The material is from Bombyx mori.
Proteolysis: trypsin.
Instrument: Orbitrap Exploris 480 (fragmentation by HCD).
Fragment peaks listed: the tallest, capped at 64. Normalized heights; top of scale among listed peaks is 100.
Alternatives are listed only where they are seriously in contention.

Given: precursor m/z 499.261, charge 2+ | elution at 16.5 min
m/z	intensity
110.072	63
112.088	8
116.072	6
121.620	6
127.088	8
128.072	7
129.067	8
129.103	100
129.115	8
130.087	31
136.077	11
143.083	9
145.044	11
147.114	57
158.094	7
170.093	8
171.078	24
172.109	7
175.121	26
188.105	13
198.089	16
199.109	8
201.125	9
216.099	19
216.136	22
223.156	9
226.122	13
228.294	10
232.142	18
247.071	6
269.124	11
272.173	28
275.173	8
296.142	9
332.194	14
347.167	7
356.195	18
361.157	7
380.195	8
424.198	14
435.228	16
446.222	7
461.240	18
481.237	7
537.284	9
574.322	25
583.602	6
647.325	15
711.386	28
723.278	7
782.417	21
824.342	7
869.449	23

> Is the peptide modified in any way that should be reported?
Yes, the peptide carries carbamidomethylation on the N-terminus.

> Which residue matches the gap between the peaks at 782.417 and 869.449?
Observed 87.032, residue mass 87.032, matched to serine (S).

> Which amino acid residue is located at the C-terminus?
K = lysine.

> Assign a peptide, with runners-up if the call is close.
[Carbamidomethyl]-ASAHLEGGAK
Certainty: 90%

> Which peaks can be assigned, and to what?
129.103 -> y1-H2O | 110.072 -> imm(H) | 147.114 -> y1 | 130.087 -> y1-NH3 | 711.386 -> y7 | 574.322 -> y6 | 869.449 -> y9 | 782.417 -> y8 | 216.099 -> b2 | 356.195 -> y7^2 | 461.240 -> y5 | 435.228 -> y9^2 | 198.089 -> b2-H2O | 332.194 -> y4 | 424.198 -> b4 | 188.105 -> a2 | 269.124 -> b3-H2O | 201.125 -> y2-NH3 | 537.284 -> b5 | 129.067 -> b1 | 275.173 -> y3 | 380.195 -> int(HLE)

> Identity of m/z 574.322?
m/z 574.322 is labelled y6, which refers to the last 6 residues (LEGGAK), charge 1+.